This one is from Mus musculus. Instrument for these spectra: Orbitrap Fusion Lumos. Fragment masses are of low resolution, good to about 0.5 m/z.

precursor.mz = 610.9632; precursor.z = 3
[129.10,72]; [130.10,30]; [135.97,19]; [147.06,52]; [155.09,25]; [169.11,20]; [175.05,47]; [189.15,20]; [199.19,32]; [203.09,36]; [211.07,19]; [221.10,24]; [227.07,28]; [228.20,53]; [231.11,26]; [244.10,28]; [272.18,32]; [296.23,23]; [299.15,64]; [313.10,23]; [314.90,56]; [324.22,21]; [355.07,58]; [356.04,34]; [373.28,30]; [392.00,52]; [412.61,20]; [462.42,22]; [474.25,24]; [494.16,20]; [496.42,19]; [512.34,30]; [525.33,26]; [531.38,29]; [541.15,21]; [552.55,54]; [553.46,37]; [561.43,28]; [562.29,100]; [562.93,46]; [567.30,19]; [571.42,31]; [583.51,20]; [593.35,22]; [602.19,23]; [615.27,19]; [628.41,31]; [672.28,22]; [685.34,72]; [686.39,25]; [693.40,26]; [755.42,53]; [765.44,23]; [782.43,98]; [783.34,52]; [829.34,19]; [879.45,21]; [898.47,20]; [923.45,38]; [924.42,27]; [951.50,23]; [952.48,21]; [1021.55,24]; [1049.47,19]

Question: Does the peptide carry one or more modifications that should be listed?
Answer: Yes. On the peptide: phosphorylation on S7.

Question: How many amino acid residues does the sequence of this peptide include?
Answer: 17 amino acid residues.

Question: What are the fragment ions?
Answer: 782.43: y8; 685.34: y7; 314.90: y6++; 755.42: b7-H3PO4; 783.34: y8 isotope; 392.00: y8++; 175.05: y1; 203.09: a2; 628.41: y6; 373.28: y3; 531.38: y5; 231.11: b2; 474.25: y4; 602.19: b11++ or b12-H3PO4++; 951.50: b9-H3PO4; 765.44: y8-NH3; 593.35: b11-H2O++; 615.27: b5; 1049.47: b9

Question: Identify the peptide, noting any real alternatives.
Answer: TEEVRAS[+79.9663]PVPGPGTPTR
Confidence: secure, 98%

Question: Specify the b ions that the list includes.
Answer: b2, b5 and b9.

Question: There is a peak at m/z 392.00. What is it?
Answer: m/z 392.00 corresponds to y8++, i.e. the last 8 residues (PGPGTPTR), charge 2+.

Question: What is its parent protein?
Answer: TBC1 domain family member 10B (Tbc1d10b, Q8BHL3), residues 123 to 139.

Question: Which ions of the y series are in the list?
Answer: y1, y3, y4, y5, y6, y7 and y8.